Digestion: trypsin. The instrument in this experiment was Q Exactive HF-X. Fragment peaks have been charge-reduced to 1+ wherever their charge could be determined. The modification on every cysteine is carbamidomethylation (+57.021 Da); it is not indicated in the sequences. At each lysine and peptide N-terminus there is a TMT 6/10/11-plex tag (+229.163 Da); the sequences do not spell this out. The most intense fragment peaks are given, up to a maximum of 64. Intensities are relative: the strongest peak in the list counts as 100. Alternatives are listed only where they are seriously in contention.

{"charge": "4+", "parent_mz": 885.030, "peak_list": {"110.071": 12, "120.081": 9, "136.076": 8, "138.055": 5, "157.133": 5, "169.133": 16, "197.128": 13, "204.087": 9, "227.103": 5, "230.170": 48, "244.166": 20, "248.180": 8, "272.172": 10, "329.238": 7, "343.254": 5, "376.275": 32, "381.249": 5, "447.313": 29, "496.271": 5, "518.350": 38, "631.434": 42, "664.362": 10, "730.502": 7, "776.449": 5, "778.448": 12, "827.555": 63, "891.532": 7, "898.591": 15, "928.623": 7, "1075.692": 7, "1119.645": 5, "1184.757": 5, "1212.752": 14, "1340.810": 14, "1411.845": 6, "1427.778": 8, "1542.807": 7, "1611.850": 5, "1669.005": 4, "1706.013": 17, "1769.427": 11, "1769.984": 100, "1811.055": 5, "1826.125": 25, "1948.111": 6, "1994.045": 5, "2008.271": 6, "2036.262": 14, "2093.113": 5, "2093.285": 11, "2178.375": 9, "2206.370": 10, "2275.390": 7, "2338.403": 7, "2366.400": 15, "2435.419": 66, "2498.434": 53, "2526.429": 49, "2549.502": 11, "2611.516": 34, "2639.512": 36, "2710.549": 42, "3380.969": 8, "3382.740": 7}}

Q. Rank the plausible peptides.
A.
1. VLKEFHQAGKPIGLCCIAPVLAAK (99%)

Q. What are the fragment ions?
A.
- 376.275: y1
- 447.313: y2
- 518.350: y3
- 631.434: y4
- 730.502: y5
- 827.555: y6
- 898.591: y7
- 329.238: b1
- 928.623: b4
- 1075.692: b5
- 1212.752: b6
- 1340.810: b7
- 1411.845: b8
- 1826.125: b10
- 2036.262: b12
- 2093.285: b13
- 2206.370: b14
- 2366.400: b15
- 2526.429: b16
- 2639.512: b17
- 2710.549: b18
- 1184.757: a6
- 2008.271: a12
- 2178.375: a14
- 2338.403: a15
- 2498.434: a16
- 2611.516: a17
- 169.133: internal PV-CO
- 197.128: internal PV
- 381.249: internal PIGL
- 110.071: Imm-H
- 120.081: Imm-F
- 230.170: whole tag

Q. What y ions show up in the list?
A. y1, y2, y3, y4, y5, y6 and y7.

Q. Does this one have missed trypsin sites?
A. The count is 1, after K3.